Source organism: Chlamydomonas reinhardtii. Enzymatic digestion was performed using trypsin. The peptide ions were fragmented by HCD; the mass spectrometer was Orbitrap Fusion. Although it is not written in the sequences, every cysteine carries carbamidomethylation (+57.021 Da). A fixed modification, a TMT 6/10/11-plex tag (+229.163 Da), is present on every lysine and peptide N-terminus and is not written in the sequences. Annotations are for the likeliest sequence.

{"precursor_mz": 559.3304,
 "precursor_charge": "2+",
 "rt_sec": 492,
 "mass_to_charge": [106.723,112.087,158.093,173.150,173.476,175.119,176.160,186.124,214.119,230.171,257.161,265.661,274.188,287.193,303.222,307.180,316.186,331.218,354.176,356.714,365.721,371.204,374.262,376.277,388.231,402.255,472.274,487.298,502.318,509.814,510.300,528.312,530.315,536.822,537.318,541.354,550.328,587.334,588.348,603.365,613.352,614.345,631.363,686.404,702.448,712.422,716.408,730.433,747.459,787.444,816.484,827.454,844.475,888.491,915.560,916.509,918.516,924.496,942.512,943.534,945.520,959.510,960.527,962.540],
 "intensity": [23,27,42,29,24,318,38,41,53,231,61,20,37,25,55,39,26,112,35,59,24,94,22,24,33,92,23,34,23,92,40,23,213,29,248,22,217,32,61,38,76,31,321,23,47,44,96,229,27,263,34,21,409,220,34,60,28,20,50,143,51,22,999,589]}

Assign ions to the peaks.
175.119 [y1 +R] | 274.188 [y2 +V] | 388.231 [y3 +N] | 487.298 [y4 +V] | 588.348 [y5 +T] | 716.408 [y6 +Q] | 787.444 [y7 +A] | 331.218 [b1 +T] | 402.255 [b2 +A] | 530.315 [b3 +Q] | 631.363 [b4 +T] | 730.433 [b5 +V] | 844.475 [b6 +N] | 943.534 [b7 +V] | 158.093 [y1-NH3] | 257.161 [y2-NH3] | 371.204 [y3-NH3] | 613.352 [b4-H2O] | 712.422 [b5-H2O] | 827.454 [b6-NH3] | 303.222 [a1] | 374.262 [a2] | 502.318 [a3] | 603.365 [a4] | 816.484 [a6] | 550.328 [p-H2O 2+] | 186.124 [internal VN-CO] | 214.119 [internal VN] | 112.087 [imm. R-NH3] | 230.171 [intact tag]

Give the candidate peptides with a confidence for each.
TAQTVNVR [confident]

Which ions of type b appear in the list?
b1, b2, b3, b4, b5, b6 and b7.

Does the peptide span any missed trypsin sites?
Missed sites: 0.

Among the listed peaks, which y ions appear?
y1, y2, y3, y4, y5, y6 and y7.

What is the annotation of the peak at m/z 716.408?
The peak at m/z 716.408 is assigned to y6, which represents the last 6 residues (QTVNVR), charge 1+.